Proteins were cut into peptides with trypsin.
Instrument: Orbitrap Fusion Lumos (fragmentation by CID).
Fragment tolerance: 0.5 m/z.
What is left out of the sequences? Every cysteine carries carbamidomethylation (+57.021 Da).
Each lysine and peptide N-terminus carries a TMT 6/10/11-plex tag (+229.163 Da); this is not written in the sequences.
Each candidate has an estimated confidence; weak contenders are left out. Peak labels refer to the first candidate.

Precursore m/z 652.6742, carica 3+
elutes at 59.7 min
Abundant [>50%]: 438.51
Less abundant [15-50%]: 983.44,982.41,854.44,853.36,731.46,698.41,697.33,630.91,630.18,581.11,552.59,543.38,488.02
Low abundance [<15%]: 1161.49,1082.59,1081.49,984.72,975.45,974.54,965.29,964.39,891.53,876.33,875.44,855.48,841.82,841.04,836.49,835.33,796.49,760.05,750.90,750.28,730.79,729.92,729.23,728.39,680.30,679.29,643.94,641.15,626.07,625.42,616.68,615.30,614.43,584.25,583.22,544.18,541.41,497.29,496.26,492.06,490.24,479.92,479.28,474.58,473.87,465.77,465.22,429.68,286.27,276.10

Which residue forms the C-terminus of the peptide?
R (arginine).

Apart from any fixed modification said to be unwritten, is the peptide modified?
Reportable modification: yes; oxidation on M6.

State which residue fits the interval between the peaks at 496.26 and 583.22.
The interval measures 86.96 and matches serine (S), residue mass 87.03.

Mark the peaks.
y2 = 276.10 | y4 = 496.26 | y5 = 583.22 | y6 = 697.33 | y7 = 796.49 | y8 = 853.36 | y9 = 982.41 | y9^2+ = 492.06 | y10 = 1081.49 | y10^2+ = 541.41 | b3 = 543.38 | b4 = 614.43 | b5 = 728.39 | b6 = 875.44 | b7 = 974.54 | b7^2+ = 488.02 | b8^2+ = 552.59 | b9^2+ = 581.11 | b10^2+ = 630.18 | b12^2+ = 730.79 | b14^2+ = 841.04 | b15^2+ = 891.53 | y6-H2O = 679.29 | y6-NH3 = 680.30 | y8-H2O = 835.33 | y9-H2O = 964.39 | b3 isotope = 544.18 | y5 isotope = 584.25 | b4 isotope = 615.30 | y6 isotope = 698.41 | b5 isotope = 729.23 | y8 isotope = 854.44 | b6 isotope = 876.33 | b7 isotope = 975.45 | y9 isotope = 983.44 | y10 isotope = 1082.59

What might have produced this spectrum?
TLVANM(ox)VEGVNSGYTR 99%

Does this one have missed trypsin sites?
No.